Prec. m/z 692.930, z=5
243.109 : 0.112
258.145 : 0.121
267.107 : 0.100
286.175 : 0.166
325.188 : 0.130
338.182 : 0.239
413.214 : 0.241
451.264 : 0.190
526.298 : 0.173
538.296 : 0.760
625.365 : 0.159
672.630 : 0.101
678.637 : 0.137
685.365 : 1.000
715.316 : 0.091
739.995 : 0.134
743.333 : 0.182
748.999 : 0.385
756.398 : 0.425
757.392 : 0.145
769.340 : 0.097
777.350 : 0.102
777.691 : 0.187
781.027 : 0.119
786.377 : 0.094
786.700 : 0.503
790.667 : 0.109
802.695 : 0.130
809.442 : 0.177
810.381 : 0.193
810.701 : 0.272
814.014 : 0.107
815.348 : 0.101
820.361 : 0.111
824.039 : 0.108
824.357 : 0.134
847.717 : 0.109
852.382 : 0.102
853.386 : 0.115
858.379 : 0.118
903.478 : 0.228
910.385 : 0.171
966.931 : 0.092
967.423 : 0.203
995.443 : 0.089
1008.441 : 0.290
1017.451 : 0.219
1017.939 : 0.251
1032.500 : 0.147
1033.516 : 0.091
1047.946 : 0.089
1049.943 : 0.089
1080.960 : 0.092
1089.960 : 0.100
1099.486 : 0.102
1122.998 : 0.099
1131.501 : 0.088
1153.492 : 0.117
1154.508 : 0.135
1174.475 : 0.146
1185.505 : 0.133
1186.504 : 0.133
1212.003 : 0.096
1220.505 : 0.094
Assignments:
- y2 +YR, 338.182
- y3 +L, 451.264
- y4 +S, 538.296
- y5 +F, 685.365
- y6 +A, 756.398
- y7 +F, 903.478
- y8 +E, 1032.500
- b15++, 910.385
- b16++ +I, 966.931
- b17++ +T, 1017.451
- b17+++, 678.637
- b19++ +PN, 1122.998
- b19+++, 748.999
- b20+++ +L, 786.700
- b21+++ +A, 810.381
- b22+++ +E, 853.386
- b17-H2O++, 1008.441
- PNL internal, 325.188
Candidate: TDTSHHDQDHPTFNK[Carboxymethyl]ITPNLAEFAFSLYR
Conf.: very low, 30%
Precursor neutral mass: 3459.614 Da

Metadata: The biological source of the sample is Homo sapiens. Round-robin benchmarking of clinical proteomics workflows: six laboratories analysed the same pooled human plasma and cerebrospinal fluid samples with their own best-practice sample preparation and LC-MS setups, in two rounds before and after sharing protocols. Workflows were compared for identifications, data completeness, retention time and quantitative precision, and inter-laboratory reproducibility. enzyme=trypsin. The peptide ions were fragmented by HCD.